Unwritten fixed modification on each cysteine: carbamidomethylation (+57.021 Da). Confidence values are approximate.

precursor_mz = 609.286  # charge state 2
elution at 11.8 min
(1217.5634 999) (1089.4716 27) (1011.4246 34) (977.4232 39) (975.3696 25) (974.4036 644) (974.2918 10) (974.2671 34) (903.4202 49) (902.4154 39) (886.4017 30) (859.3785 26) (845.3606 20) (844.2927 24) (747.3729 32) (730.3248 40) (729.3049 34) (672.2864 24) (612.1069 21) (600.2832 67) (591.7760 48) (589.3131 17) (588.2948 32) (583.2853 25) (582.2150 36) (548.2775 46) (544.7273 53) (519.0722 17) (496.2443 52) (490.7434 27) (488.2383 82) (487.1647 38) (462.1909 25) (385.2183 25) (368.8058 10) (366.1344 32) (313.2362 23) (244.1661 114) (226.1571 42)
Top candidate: SGFCFLFDPK [tentative, 60%]
Peak identities:
(1217.5634 999) [p] (1089.4716 27) [?] (1011.4246 34) [?] (977.4232 39) [?] (975.3696 25) [?] (974.4036 644) [b8] (974.2918 10) [?] (974.2671 34) [?] (903.4202 49) [?] (902.4154 39) [?] (886.4017 30) [?] (859.3785 26) [b7] (845.3606 20) [?] (844.2927 24) [?] (747.3729 32) [?] (730.3248 40) [?] (729.3049 34) [?] (672.2864 24) [?] (612.1069 21) [?] (600.2832 67) [p-H2O 2+] (591.7760 48) [?] (589.3131 17) [?] (588.2948 32) [?] (583.2853 25) [?] (582.2150 36) [?] (548.2775 46) [?] (544.7273 53) [?] (519.0722 17) [?] (496.2443 52) [?] (490.7434 27) [?] (488.2383 82) [?] (487.1647 38) [?] (462.1909 25) [?] (385.2183 25) [?] (368.8058 10) [?] (366.1344 32) [?] (313.2362 23) [?] (244.1661 114) [y2] (226.1571 42) [y2-H2O]

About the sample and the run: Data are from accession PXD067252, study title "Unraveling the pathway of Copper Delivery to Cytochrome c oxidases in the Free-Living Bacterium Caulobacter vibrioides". Biological source: Caulobacter vibrioides NA1000. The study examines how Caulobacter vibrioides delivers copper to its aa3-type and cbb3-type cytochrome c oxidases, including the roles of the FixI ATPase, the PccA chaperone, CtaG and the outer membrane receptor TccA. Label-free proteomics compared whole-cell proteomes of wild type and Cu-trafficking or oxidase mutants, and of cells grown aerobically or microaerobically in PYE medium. enzyme=trypsin. Measured on timsTOF Pro.